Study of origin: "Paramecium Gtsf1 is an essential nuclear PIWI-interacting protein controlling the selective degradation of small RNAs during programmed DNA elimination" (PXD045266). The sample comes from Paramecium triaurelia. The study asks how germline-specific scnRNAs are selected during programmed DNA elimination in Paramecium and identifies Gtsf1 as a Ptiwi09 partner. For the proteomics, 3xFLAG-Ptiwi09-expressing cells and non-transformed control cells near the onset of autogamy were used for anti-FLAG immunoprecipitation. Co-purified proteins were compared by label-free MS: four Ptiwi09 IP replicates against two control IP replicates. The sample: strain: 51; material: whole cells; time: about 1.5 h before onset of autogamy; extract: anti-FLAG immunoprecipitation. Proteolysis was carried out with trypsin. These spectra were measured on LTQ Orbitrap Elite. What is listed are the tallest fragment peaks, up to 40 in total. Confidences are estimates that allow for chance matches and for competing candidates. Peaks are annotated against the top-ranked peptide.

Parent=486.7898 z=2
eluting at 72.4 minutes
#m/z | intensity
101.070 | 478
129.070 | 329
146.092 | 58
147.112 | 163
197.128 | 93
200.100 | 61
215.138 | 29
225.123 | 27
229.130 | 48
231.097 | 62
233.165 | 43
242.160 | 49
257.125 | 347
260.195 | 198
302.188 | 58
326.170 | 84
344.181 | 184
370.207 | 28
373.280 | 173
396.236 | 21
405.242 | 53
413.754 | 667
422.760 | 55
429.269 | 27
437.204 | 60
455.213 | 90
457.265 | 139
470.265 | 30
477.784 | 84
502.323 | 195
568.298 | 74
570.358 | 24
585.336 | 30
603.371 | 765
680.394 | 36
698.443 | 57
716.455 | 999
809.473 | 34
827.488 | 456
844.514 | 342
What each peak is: 147.11 (y1), 260.20 (y2), 373.28 (y3), 502.32 (y4), 603.37 (y5), 302.19 (y5++), 716.46 (y6), 844.51 (y7), 422.76 (y7++), 257.13 (b3), 370.21 (b4), 698.44 (y6-H2O), 827.49 (y7-NH3), 413.75 (y7-H2O++), 101.07 (a2), 229.13 (a3), 477.78 (prec-H2O++), 197.13 (internal-LT-H2O), 215.14 (internal-LT), 231.10 (internal-TE), 326.17 (internal-LTE-H2O), 344.18 (internal-LTE), 457.27 (internal-LTEL)
Best candidate: GAQLTELLK
Reliability: 99%
Close rivals: none
Elemental formula: C43H77N11O14 | Monoisotopic mass: 971.5651 Da | Mass error: -0.1 ppm | Share of listed intensity explained: 85% | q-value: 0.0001 | Precursor neutral mass: 971.565 Da